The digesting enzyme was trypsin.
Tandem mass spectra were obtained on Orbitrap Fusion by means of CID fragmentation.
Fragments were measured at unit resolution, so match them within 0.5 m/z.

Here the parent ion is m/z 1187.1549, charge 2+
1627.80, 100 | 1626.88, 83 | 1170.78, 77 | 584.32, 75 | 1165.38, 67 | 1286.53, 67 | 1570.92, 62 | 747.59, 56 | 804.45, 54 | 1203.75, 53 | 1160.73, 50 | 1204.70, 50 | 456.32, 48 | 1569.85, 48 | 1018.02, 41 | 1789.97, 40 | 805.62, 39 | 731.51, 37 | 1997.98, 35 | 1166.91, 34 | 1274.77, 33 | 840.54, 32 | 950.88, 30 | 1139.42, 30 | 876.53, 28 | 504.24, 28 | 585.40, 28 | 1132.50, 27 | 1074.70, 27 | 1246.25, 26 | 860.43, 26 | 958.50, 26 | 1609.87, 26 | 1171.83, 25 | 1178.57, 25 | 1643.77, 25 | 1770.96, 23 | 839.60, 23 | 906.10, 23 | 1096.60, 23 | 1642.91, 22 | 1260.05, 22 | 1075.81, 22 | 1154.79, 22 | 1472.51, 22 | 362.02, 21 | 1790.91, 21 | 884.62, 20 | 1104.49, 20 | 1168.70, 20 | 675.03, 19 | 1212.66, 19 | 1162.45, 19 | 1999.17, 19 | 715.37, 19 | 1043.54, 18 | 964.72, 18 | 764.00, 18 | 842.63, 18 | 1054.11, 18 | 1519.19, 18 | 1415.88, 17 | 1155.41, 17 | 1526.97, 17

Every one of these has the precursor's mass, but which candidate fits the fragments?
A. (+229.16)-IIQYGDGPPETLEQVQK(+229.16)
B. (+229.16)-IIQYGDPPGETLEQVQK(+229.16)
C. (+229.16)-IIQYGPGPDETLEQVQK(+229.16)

Answer: C ((+229.16)-IIQYGPGPDETLEQVQK(+229.16)). A count of matched b and y ions gives 16 for A, 16 for B and 19 for C.

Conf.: near certain, 99%
Peak annotations:
m/z 456.32: b2
m/z 504.24: y2
m/z 584.32: b3
m/z 731.51: y4
m/z 747.59: b4
m/z 804.45: b5
m/z 842.63: y5-H2O
m/z 860.43: y5
m/z 884.62: b6-NH3
m/z 958.50: b7
m/z 1074.70: y7
m/z 1075.81: y7 M+1
m/z 1170.78: b9
m/z 1171.83: b9 M+1
m/z 1203.75: y8
m/z 1204.70: y8 M+1
m/z 1415.88: y10
m/z 1569.85: y12
m/z 1609.87: y13-NH3
m/z 1626.88: y13
m/z 1627.80: y13 M+1
m/z 1642.91: b13
m/z 1643.77: b13 M+1
m/z 1770.96: b14
m/z 1789.97: y14
m/z 1790.91: y14 M+1
m/z 1997.98: b16
m/z 1999.17: b16 M+1